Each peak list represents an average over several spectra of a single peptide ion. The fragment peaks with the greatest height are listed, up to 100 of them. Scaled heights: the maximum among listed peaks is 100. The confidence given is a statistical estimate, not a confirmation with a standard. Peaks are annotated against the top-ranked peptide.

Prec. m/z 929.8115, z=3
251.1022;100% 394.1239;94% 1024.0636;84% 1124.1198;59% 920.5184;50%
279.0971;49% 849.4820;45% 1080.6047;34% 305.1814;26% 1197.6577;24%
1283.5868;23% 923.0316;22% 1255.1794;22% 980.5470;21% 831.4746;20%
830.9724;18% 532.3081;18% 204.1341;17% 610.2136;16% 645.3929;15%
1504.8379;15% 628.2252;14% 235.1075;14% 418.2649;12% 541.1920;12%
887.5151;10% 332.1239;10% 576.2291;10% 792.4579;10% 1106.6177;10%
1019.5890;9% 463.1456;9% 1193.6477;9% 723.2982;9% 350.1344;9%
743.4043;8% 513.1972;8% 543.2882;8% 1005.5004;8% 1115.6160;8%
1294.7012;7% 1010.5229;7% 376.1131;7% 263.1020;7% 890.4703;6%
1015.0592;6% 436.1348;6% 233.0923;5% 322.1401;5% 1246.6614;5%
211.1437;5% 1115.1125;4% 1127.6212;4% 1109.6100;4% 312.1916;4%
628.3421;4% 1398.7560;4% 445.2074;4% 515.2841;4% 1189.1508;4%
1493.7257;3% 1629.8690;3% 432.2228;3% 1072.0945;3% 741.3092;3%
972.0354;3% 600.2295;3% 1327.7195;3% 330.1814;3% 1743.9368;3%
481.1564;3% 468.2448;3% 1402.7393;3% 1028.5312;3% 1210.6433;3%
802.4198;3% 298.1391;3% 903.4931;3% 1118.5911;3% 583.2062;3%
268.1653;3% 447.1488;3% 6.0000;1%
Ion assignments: [(204.1341, "y2"), (211.1437, "int. PL"), (235.1075, "int. FS"), (251.1022, "a2"), (263.1020, "int. DF"), (279.0971, "b2"), (305.1814, "y3"), (312.1916, "int. PLT"), (332.1239, "int. DFS-H2O"), (350.1344, "int. DFS"), (376.1131, "b3-H2O"), (394.1239, "b3"), (418.2649, "y4"), (432.2228, "int. GFLN"), (513.1972, "a4"), (515.2841, "y5-NH3"), (532.3081, "y5"), (541.1920, "b4"), (600.2295, "a5"), (610.2136, "b5-H2O"), (628.2252, "b5"), (645.3929, "y6"), (723.2982, "b6-H2O"), (741.3092, "b6"), (792.4579, "y7"), (830.9724, "y16++"), (831.4746, "y8-H2O"), (849.4820, "y8"), (887.5151, "y17++"), (903.4931, "y9-NH3"), (920.5184, "y9"), (923.0316, "y18++"), (972.0354, "y19-NH3++"), (980.5470, "y19++"), (1015.0592, "y20-H2O++"), (1019.5890, "y10"), (1024.0636, "y20++"), (1072.0945, "y21-NH3++"), (1080.6047, "y21++"), (1106.6177, "y11"), (1115.1125, "y22-H2O++"), (1115.6160, "y22-NH3++"), (1124.1198, "y22++"), (1189.1508, "y23-NH3++"), (1193.6477, "y12"), (1197.6577, "y23++"), (1246.6614, "y24-NH3++"), (1283.5868, "b11"), (1294.7012, "y13"), (1493.7257, "b13"), (1504.8379, "y15")]
Proposed peptides:
1. DYDFSISDALRPLTSSVAGFLNLTGK: likely
2. DYS(fo)FSLSDALRPLTSSVAGFLNLTGK: unlikely

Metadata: The origin of the sample is Escherichia coli. The method of fragmentation was HCD.